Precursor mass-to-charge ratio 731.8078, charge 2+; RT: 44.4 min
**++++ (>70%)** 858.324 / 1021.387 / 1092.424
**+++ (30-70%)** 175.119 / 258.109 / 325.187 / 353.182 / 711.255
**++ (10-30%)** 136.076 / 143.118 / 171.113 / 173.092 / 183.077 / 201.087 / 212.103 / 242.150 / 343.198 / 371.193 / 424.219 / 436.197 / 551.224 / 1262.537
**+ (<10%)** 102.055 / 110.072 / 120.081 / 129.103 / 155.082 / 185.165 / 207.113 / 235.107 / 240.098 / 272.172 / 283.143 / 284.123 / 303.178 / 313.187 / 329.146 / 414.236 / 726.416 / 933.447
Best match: EAGLAYFC(+57.02)DC(+57.02)TR
Posterior probability: 0.99
Modified residues: carbamidomethylation on C8 and carbamidomethylation on C10
Formula: C61H91N17O21S2
Calculated mass: 1461.6017 Da
Mass error: -0.4 ppm
Intensity explained: 83%
Source protein: Glutamate--tRNA ligase (gltX, Q0RF57)
Location: 96-107
Protein's organism: Frankia alni
Precursor neutral mass: 1461.601 Da
Order not shown by the fragments: E1-A2, C10-T11
Peak labels: y7 1021.39 | y8 1092.42 | y6 858.32 | y5 711.26 | b3 258.11 | b4-H2O 353.18 | y1 175.12 | y3 436.20 | b2-H2O 183.08 | b5-H2O 424.22 | internal-AGL 242.15 | a4 343.20 | a2 173.09 | internal-GL-CO 143.12 | y10 1262.54 | internal-GL 171.11 | b2 201.09 | y4 551.22 | imm. Y 136.08 | b4 371.19 | imm. F 120.08 | b3-H2O 240.10 | internal-AY-CO 207.11 | internal-AGLA 313.19 | a1 102.06 | internal-AY 235.11

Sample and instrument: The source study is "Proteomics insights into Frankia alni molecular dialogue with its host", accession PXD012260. Sample source (organism): Frankia alni ACN14a. Sample details: strain: ACN14a. Proteolytic enzyme: trypsin. Tandem mass spectra were obtained on Q Exactive.